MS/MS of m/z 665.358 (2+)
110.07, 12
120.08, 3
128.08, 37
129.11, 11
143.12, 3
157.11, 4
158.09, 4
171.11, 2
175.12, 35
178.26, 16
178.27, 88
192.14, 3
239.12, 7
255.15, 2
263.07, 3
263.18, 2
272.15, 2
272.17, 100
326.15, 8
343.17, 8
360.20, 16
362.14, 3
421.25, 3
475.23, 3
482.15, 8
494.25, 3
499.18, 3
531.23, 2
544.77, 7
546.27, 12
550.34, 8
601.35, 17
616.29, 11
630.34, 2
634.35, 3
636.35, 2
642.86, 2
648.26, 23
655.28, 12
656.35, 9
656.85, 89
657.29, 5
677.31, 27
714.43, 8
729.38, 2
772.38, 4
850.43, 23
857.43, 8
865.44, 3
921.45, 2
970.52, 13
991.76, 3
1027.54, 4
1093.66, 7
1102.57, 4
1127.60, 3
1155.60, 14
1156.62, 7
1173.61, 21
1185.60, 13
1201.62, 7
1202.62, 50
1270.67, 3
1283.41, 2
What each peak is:
- 175.12: y_1
- 360.20: y_3
- 601.35: y_5
- 714.43: y_6
- 1102.57: y_9
- 1173.61: y_10
- 616.29: b_5
- 729.38: b_6
- 857.43: b_7
- 970.52: b_8
- 1027.54: b_9
- 1155.60: b_10
- 157.11: y_1-H2O
- 158.09: y_1-NH3
- 343.17: y_3-NH3
- 1127.60: a_10
- 656.35: p-H2O++
- 656.85: p-NH3++
Proposed peptides:
  RAMQELQLGQR, probability 99%
PTMs: none | Molecular formula: C54H96N20O17S | Share of listed intensity explained: 33% | Backbone bonds with an ion: 8 of 10 | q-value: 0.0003 | Source protein: Cytochrome P450 monooxygenase protein (RHE_PD00249, Q8KLD6) | Neutral mass: 1328.701 Da | Residues the ladder does not order: M3-E5

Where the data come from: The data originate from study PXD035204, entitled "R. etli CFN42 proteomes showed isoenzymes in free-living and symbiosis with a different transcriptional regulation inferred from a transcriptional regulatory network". Species sampled: Rhizobium etli CFN 42. Sample details: strain: CFN42; material: bacteroids from root nodules; setting: symbiosis with Phaseolus vulgaris; time: 18 days post-inoculation. The peptides result from digestion with trypsin. Fragmentation: HCD; instrument: LTQ.